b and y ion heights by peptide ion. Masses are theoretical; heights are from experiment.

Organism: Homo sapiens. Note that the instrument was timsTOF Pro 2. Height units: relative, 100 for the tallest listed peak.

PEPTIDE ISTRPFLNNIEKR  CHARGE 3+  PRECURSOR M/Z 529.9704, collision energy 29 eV
303.214(38%) y2
432.257(21%) y3
458.272(48%) b4
522.285(40%) b9++
545.341(53%) y4
555.325(100%) b5
643.870(45%) y10++
659.383(9%) y5
694.394(23%) y11++
702.393(24%) b6
737.910(20%) y12++
815.477(45%) b7
1043.563(36%) b9

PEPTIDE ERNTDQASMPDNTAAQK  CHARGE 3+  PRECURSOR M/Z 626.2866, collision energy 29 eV
275.171(16%) y2
346.208(11%) y3
372.667(26%) b6++
408.186(18%) b7++
422.712(73%) y8++
451.702(33%) b8++
488.232(20%) y9++
501.242(10%) b4
517.222(19%) b9++
616.269(12%) b5
632.336(14%) y6
744.327(28%) b6
747.363(10%) y7
815.364(17%) b7
844.416(100%) y8
874.405(6%) y16++
902.396(24%) b8
975.456(21%) y9
1033.437(22%) b9
1062.488(11%) y10
1133.526(5%) y11

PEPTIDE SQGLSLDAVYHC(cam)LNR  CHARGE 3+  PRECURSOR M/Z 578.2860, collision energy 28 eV
273.119(45%) b3
402.246(61%) y3
431.703(75%) y6++
562.277(77%) y4
574.269(97%) y9++
630.811(56%) y10++
674.327(45%) y11++
699.336(16%) y5
759.380(100%) y13++
862.399(76%) y6
961.467(15%) y7
1032.504(15%) y8
1147.531(15%) y9